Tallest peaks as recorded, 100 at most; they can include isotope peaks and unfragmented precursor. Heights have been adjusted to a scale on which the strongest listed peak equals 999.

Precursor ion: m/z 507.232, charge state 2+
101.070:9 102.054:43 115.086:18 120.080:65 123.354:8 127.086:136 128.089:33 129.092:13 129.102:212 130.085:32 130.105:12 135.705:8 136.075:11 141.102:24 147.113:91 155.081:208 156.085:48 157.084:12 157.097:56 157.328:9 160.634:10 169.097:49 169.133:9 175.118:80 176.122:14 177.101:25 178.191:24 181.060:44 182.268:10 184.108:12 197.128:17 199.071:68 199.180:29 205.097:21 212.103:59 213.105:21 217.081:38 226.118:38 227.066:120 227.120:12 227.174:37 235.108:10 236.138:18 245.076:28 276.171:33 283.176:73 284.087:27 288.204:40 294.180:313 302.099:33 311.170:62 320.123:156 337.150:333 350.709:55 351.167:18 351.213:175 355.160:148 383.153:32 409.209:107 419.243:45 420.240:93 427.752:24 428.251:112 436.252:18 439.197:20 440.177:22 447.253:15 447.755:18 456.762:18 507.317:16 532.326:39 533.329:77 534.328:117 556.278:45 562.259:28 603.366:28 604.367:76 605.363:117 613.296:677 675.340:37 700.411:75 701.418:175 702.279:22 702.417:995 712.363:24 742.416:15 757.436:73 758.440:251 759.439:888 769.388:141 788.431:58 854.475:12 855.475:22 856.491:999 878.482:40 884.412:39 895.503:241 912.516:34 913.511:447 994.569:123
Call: EDGVGFDFK
Probability: 99%
Modifications: none
Formula: C46H64N10O16
Monoisotopic mass: 1012.4502 Da
Explained intensity: 22%
Bonds covered: 8 of 8
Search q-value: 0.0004
Precursor neutral mass: 1012.449 Da
Assignments: 613.296 y5, 294.180 y2, 129.102 y1-18, 769.388 y7, 227.066 b2-18, 409.209 y3, 147.113 y1, 120.080 F immonium, 556.278 y4, 102.054 a1, 884.412 y8, 217.081 a2, 302.099 b3, 276.171 y2-18, 383.153 b4-18, 130.085 y1-17, 245.076 b2, 284.087 b3-18, 712.363 y6, 702.279 b7-18, 440.177 b5-18, 130.105 y1-18 isotope
Further peaks fit a co-eluting peptide: VGPGPALMLR [z=2] - 157.097 b2, 175.118 y1, 288.204 y2, 311.170 b4, 419.243 y3, 532.326 y4, 603.366 y5, 700.411 y6, 757.436 y7

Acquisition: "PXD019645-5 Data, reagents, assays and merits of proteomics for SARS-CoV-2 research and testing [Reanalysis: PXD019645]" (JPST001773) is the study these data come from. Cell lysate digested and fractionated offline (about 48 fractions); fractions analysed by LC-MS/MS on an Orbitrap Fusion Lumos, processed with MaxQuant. Digestion protease: trypsin. Source instrument: Orbitrap Fusion Lumos.